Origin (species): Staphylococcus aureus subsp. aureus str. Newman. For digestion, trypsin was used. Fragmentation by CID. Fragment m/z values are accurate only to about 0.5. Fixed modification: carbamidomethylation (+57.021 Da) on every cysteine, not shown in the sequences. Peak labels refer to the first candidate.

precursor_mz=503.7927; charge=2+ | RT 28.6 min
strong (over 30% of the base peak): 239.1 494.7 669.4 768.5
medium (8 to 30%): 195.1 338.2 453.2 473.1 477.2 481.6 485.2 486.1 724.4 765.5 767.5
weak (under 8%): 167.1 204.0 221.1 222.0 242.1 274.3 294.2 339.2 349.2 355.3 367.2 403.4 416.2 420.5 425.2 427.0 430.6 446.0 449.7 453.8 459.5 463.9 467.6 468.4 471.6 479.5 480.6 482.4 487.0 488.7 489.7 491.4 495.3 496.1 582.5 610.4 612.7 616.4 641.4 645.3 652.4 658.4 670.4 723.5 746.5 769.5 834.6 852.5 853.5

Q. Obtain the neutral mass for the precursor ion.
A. Subtract 1.00728 from the m/z and multiply the result by 2: 1005.571 Da.

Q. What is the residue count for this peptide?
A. 9 amino acid residues.

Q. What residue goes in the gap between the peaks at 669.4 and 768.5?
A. The peaks are 99.1 apart, matching valine (V) with residue mass 99.1.

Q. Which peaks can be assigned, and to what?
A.
ion	m/z
y2 +SK(+8)	242.1
y3 +L	355.3
y6 +SNI	669.4
y7 +V	768.5
y8++ +H	453.2
b2 +TH	239.1
b3 +V	338.2
b4 +S	425.2
b7 +NIL	765.5
b8 +S	852.5
b2-H2O	221.1
p-H2O++	494.7
y6 13C	670.4
y7 13C	769.5
b8 13C	853.5

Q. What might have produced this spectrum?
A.
- THVSNILSK(+8) (confidence 99%)

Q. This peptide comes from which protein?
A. Response regulator protein VraR (vraR, Q7A2Q1), residues 181 to 189.

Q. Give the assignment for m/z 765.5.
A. The ion b7 gives the peak at m/z 765.5; it corresponds to the first 7 residues (THVSNIL), charge 1+.

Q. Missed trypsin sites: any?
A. There are none.